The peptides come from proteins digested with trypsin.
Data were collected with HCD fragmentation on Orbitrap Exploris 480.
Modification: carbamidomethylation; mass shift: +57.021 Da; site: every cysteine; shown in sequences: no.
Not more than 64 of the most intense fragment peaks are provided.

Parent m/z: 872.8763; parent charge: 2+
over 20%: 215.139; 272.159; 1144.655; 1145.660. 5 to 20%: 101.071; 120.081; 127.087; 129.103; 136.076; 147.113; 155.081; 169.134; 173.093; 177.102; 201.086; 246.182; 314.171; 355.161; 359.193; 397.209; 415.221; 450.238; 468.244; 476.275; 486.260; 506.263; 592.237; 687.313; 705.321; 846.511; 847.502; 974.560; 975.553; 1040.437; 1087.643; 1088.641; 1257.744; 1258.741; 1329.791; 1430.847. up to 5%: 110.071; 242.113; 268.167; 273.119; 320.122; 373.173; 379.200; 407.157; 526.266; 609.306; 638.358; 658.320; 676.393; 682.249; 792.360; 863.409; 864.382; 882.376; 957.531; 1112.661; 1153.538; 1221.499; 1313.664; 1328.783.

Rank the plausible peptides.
{"GFDSGQLSACDTFSGPV": "99%"}

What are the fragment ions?
y2 215.139 | y3 272.159 | y4 359.193 | y5 506.263 | y8 882.376 | y10 1040.437 | y11 1153.538 | b3 320.122 | b4 407.157 | b6 592.237 | b7 705.321 | b8 792.360 | b7-H2O 687.313 | b12-H2O 1221.499 | a2 177.102 | internal SGP 242.113 | internal SGQ 273.119 | Q immonium 101.071 | F immonium 120.081
Likely interfering peptide: EALTAIGIQGLTVTEVK [z=2] - y1 147.113 | b2 201.086 | y2 246.182 | b3 314.171 | b4 415.221 | y4 476.275 | b5 486.260 | y6 676.393 | y9 974.560 | y10 1087.643 | y11 1144.655 | y12 1257.744 | y13 1328.783